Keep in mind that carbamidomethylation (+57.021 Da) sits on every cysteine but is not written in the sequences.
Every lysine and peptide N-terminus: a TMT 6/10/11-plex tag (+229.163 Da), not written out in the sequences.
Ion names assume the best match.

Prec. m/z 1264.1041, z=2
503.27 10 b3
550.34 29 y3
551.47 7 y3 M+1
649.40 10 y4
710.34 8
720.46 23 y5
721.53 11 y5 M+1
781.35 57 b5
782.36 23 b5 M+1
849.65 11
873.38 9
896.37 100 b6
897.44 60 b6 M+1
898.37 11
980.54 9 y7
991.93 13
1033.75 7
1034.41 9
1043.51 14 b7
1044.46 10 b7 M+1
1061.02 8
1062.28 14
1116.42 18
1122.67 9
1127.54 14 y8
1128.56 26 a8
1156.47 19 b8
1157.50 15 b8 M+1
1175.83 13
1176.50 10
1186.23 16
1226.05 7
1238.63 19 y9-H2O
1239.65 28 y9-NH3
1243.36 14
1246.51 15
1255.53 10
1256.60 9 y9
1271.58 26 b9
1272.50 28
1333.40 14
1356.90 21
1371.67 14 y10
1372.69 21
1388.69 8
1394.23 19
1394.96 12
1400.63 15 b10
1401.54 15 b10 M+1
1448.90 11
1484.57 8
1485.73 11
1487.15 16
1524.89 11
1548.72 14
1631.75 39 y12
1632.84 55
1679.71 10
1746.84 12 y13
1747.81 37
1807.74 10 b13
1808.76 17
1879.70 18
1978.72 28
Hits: {"GSEYDDFLDEFMEAVSSK": "very strong"}
Modifications: only the fixed ones
Molecular formula: C106[13C]8H169N21[15N]2O39S
Error: +2.3 ppm
Intensity explained: 53%

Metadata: Taxonomy: Homo sapiens. Recorded for this sample: fraction: 5. Digestion of the proteins employed trypsin. Spectra were acquired by CID fragmentation; the instrument was Orbitrap Fusion Lumos. Fragment masses are of low resolution, good to about 0.5 m/z.